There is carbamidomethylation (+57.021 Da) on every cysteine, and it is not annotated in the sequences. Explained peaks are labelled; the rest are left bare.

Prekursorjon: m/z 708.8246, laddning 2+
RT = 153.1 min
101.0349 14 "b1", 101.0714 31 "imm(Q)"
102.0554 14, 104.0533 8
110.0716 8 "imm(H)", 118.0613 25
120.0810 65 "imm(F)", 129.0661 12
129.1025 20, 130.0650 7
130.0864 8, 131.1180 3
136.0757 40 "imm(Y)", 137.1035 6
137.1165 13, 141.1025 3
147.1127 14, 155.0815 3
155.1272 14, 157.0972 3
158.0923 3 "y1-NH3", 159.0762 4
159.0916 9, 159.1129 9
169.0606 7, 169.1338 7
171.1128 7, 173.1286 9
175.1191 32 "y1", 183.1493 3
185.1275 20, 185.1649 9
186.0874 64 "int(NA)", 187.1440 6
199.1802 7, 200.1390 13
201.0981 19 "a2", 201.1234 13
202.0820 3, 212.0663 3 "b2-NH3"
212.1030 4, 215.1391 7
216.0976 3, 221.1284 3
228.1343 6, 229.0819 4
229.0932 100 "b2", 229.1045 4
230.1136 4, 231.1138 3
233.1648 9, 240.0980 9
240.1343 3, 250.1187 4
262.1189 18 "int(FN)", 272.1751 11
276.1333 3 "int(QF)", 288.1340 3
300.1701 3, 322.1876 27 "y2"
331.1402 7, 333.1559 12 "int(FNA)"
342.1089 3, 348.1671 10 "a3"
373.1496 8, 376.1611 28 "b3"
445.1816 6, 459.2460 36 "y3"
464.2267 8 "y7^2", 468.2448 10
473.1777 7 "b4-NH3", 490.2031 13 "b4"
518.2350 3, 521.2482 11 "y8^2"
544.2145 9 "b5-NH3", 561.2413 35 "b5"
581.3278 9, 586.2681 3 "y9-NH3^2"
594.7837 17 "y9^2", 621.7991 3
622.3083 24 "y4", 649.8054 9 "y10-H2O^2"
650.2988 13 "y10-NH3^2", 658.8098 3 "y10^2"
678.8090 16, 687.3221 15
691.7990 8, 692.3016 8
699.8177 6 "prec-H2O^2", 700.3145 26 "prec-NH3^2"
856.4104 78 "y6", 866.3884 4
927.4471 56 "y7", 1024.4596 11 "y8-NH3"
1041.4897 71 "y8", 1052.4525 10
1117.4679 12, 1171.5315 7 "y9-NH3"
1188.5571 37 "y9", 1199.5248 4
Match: (carb)-GQFNAFSYHFR (firm)
Modified residues: carbamylation on the N-terminus | Calculated mass: 1415.6371 Da | Mass error: -1.7 ppm | Bond coverage: 9 of 10 | Protein: Peroxidasin homolog (PXDN, Q92626) | Taxon: Homo sapiens | Measured neutral mass: 1415.635 Da | Residues the ladder does not order: F6-S7

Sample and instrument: Material from Homo sapiens was analysed. Sample conditions: material: cells; strain: 143B.TK- and its rho0 derivative (mixed); method: SILAC labelling, Q Exactive; silac mix: rho0 cells versus parental 143B.TK- cells. Cleavage enzyme: trypsin. Note that fragmentation was by HCD.